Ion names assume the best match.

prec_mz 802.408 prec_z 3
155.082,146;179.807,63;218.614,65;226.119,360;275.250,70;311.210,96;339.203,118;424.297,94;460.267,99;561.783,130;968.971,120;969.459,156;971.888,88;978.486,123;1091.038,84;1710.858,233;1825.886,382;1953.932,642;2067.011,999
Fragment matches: y3 at 460.267; y9²⁺ at 561.783; y14 at 1710.858; y15 at 1825.886; y16 at 1953.932; y17 at 2067.011; b2 at 155.082; b3 at 226.119; b4 at 339.203; y16-NH3²⁺ at 968.971; a4 at 311.210
Peptide: GPALLQDVNFLDEISAFDRER
Confidence: very likely
Modifications: none | Molecular formula: C106H165N29O35 | Calculated monoisotopic mass: 2404.2023 Da | Intensity explained: 82% | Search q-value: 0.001 | Peptide ends: one end was not made by the enzyme

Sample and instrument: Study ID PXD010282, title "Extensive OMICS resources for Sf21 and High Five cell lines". Species in the dataset: Spodoptera frugiperda and Trichoplusia ni. Experimental condition: strain: High Five; material: cells; extract: tryptic peptides, high pH reversed-phase prefractionated; method: MaxQuant Andromeda peak list, HCD FTMS. For digestion, trypsin was used. Multiply charged fragments may be listed at their singly charged m/z, since the data were charge-deconvoluted.